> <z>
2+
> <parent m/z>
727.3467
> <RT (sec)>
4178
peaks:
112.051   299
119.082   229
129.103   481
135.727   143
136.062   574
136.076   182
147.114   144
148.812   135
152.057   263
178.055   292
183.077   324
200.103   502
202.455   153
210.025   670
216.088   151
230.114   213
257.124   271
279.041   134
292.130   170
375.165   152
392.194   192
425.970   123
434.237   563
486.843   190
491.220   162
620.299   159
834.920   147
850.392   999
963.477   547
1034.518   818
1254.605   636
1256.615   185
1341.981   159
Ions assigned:
y4 434.237
y6 +AD 620.299
y8 +TE 850.392
y9 +I 963.477
y10 +A 1034.518
y12 +GY 1254.605
b2 +AQ 200.103
b3 +G 257.124
b5 +YA 491.220
b2-NH3 183.077
int(GYA) 292.130
immonium Y 136.076
Rank 1: AQGYAITEADASTR
Reliability: 99%
Not ruled out: nothing close
PTMs: none
Elemental formula: C60H96N18O24
Monoisotopic mass: 1452.6845 Da
Precursor error: -3.9 ppm
Matched intensity: 51%
Bond coverage: 7 of 13
Order not fixed by the main ion series: A1-Q2, T7-E8, A9-D10, A11-R14

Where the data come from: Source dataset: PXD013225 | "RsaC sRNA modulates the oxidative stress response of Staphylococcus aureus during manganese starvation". Species of origin: Staphylococcus aureus. Recorded for this sample: material: cytoplasmic proteins; method: label-free nanoLC-MS/MS. Proteins were proteolysed with trypsin.